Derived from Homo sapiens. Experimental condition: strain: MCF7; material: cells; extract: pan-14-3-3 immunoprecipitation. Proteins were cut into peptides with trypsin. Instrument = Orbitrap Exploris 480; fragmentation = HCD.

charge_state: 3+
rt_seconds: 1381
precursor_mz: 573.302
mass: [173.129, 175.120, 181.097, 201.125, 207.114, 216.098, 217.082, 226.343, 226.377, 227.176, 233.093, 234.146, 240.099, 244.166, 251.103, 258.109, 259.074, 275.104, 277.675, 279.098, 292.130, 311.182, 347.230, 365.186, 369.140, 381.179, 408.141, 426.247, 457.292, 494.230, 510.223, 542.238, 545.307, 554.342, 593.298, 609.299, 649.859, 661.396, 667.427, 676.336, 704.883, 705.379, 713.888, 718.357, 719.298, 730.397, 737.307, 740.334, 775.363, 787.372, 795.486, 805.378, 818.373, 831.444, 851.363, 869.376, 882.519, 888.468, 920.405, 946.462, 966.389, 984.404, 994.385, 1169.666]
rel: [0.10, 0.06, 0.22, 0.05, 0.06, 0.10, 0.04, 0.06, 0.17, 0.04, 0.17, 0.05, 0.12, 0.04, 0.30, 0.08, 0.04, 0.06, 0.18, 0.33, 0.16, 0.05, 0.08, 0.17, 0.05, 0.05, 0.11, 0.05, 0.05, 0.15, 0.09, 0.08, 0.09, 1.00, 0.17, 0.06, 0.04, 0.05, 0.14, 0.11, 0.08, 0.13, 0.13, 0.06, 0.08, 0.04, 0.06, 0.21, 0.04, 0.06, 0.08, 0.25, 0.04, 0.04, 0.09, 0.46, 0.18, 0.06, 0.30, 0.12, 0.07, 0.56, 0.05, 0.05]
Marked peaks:
y(2): 244.166
b(2)-NH3: 275.104
y(5)^2: 277.675
b(2): 292.130
int PGR: 311.182
y(4): 457.292
y(5): 554.342
y(12)^2: 649.859
y(6): 667.427
y(13)-H2O^2: 704.883
y(13)-NH3^2: 705.379
y(13)^2: 713.888
b(6)-H2O: 719.298
b(6): 737.307
y(7): 795.486
b(7)-H2O: 818.373
y(8): 882.519
y(11): 1169.666
Suggested sequence: YQQETSVSQLPGRPK
Chance of being right: 0.99
Mods: none; Molecular formula: C74H120N22O25; Explained intensity: 31%; Backbone bonds with an ion: 10 of 14; Protein match: Protein TANC2 (TANC2, Q9HCD6); Taxon: Homo sapiens
Probably mixed in: YDEM[Oxidation]VESMK/2 at m/z 574.24, with b(2) 279.098, y(3) 365.186, b(3) 408.141, y(4) 494.230, y(5) 593.298, y(6) 740.334, y(7) 869.376, y(8) 984.404